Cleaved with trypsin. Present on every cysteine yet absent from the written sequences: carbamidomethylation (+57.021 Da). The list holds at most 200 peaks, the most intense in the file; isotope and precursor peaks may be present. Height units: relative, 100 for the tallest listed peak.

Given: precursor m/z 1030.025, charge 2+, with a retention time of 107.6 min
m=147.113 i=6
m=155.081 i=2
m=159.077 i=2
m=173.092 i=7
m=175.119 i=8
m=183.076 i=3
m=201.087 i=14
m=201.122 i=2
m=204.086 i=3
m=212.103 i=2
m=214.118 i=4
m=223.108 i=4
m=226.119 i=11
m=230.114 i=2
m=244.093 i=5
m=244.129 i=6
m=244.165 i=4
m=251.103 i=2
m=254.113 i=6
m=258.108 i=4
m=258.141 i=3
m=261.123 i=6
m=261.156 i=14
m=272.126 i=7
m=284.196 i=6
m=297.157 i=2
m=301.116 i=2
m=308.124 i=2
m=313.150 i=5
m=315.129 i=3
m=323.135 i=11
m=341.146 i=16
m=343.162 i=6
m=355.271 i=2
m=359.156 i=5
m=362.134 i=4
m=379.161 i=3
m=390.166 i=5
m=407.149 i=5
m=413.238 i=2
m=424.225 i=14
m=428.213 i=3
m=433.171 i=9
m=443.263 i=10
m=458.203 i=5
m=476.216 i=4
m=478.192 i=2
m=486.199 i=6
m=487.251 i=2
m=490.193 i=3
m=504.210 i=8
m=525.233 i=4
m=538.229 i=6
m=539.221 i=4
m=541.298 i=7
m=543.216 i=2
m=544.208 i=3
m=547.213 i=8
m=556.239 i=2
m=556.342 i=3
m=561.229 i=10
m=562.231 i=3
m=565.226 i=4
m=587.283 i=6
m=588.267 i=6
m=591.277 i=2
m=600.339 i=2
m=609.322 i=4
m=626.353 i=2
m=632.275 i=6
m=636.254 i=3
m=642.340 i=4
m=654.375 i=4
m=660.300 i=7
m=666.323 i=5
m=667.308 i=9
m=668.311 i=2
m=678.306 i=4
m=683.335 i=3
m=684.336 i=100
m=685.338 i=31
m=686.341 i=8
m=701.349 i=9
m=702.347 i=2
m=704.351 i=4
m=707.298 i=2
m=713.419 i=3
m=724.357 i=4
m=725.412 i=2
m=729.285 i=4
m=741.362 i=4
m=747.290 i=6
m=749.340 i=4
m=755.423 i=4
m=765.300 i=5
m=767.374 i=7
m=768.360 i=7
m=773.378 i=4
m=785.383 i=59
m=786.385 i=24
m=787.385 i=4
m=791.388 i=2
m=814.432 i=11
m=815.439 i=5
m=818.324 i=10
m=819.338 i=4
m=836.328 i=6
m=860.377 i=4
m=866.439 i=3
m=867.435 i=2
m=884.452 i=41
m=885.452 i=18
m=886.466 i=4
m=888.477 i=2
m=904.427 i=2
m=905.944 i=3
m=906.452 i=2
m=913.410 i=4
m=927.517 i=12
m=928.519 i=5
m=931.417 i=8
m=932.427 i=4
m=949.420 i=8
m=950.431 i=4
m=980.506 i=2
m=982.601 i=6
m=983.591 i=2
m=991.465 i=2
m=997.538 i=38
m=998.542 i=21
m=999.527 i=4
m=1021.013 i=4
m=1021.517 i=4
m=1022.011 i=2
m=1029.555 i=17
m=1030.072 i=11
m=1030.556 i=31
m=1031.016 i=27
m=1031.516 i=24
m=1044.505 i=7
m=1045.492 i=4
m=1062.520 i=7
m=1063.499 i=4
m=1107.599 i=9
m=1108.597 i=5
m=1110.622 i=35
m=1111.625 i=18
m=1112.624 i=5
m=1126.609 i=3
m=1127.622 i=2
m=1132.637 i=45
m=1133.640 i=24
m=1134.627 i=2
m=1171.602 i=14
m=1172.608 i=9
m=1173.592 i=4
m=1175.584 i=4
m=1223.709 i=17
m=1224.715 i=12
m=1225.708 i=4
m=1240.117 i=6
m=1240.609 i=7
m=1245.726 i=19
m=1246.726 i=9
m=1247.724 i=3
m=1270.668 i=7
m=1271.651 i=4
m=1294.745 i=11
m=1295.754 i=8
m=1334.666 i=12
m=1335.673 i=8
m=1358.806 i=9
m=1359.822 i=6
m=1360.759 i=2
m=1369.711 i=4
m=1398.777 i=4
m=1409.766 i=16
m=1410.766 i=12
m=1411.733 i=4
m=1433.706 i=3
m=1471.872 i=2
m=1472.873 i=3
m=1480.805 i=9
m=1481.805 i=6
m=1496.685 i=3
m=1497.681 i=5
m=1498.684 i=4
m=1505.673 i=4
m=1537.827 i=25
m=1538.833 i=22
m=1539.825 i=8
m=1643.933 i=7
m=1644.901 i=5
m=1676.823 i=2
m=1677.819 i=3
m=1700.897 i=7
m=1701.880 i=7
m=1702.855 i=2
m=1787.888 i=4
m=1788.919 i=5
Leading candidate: EAASYGADALLIVTPYYNK 0.99
PTMs: none | Formula: C95H143N21O30 | Monoisotopic mass: 2058.0310 Da | Bonds covered: 17 of 18 | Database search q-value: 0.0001 | Observed mass: 2058.035 Da | Residues the ladder does not order: E1-A2
What each peak is: [(684.34, "y5"), (785.38, "y6"), (884.45, "y7"), (997.54, "y8"), (1110.62, "y9"), (685.34, "y5 M+1"), (1537.83, "y14"), (786.39, "y6 M+1"), (1538.83, "y14 M+1"), (998.54, "y8 M+1"), (1111.63, "y9 M+1"), (885.45, "y7 M+1"), (1223.71, "y10"), (1409.77, "y12"), (341.15, "b4-18"), (424.23, "y3"), (261.16, "y2"), (201.09, "b2"), (1410.77, "y12 M+1"), (1224.72, "y10 M+1"), (1294.75, "y11"), (818.32, "b9-18"), (561.23, "b6-18"), (1480.81, "y13"), (667.31, "y5-17"), (949.42, "b10"), (1295.75, "y11 M+1"), (686.34, "y5 M+2"), (931.42, "b10-18"), (504.21, "b5-18"), (1539.83, "y14 M+2"), (1700.90, "y15"), (767.37, "y6-18"), (768.36, "y6-17"), (272.13, "b3"), (173.09, "a2"), (1044.51, "b11-18"), (1062.52, "b11"), (147.11, "y1"), (632.28, "b7-18"), (261.12, "internal PY"), (244.13, "a3"), (254.11, "b3-18"), (1481.81, "y13 M+1"), (538.23, "internal PYYN"), (587.28, "y4"), (747.29, "b8-18"), (359.16, "b4"), (1112.62, "y9 M+2"), (765.30, "b8"), (244.09, "internal GAD"), (1175.58, "b12"), (1021.01, "p-18^2"), (787.39, "y6 M+2"), (258.11, "internal ADA"), (950.43, "b10 M+1"), (932.43, "b10-18 M+1"), (525.23, "internal TPYY"), (223.11, "internal SY-28"), (1225.71, "y10 M+2"), (1021.52, "p-18^2 M+1"), (379.16, "internal ASYG"), (866.44, "y7-18"), (315.13, "internal GADA"), (183.08, "b2-18"), (562.23, "b6-18 M+1"), (251.10, "internal SY"), (1022.01, "p-18^2 M+2"), (867.44, "y7-18 M+1"), (201.12, "internal VT"), (212.10, "internal AAS-18"), (413.24, "internal DALL"), (668.31, "y5-17 M+1"), (980.51, "y8-17"), (308.12, "internal SYG"), (159.08, "internal AS"), (230.11, "internal AAS")]